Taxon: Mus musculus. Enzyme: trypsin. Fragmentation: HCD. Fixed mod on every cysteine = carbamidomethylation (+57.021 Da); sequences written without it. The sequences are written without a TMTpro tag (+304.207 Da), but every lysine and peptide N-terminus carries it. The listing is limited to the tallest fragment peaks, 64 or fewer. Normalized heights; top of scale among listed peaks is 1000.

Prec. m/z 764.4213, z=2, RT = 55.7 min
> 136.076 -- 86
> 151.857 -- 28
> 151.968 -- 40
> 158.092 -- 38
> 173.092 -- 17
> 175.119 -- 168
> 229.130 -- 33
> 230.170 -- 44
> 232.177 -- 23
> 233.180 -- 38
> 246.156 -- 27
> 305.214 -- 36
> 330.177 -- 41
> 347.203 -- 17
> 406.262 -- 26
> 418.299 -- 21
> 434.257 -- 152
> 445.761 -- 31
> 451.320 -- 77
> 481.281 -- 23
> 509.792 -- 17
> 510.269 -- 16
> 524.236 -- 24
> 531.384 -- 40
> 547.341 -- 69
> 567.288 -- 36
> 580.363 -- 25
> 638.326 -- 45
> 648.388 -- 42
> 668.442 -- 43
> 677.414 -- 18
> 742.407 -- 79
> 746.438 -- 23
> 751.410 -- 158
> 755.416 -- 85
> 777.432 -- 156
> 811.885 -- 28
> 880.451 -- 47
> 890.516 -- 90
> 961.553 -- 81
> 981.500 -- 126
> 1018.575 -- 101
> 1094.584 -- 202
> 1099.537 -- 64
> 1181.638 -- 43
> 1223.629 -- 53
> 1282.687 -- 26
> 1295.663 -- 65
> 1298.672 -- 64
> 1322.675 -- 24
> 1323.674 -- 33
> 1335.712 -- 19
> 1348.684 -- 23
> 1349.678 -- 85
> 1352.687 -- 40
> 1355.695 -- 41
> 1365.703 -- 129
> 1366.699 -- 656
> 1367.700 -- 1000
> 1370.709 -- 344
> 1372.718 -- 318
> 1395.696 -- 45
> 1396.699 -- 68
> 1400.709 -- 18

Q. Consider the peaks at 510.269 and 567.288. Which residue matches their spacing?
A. The step is 57.019; glycine (G) has residue mass 57.021 and matches it.

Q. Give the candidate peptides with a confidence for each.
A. EITELAGYTAR
Certainty: very strong

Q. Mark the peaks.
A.
* 136.076 = imm Y
* 158.092 = y(1)-17
* 175.119 = y(1)
* 229.130 = y(2)-17
* 246.156 = y(2)
* 305.214 = tag ion
* 330.177 = y(3)-17
* 347.203 = y(3)
* 406.262 = a(1)
* 434.257 = b(1)
* 510.269 = y(4)
* 547.341 = b(2)
* 567.288 = y(5)
* 638.326 = y(6)
* 648.388 = b(3)
* 751.410 = y(7)
* 755.416 = precursor-18(2+)
* 777.432 = b(4)
* 880.451 = y(8)
* 890.516 = b(5)
* 961.553 = b(6)
* 981.500 = y(9)
* 1018.575 = b(7)
* 1094.584 = y(10)
* 1181.638 = b(8)
* 1282.687 = b(9)
* 1335.712 = b(10)-18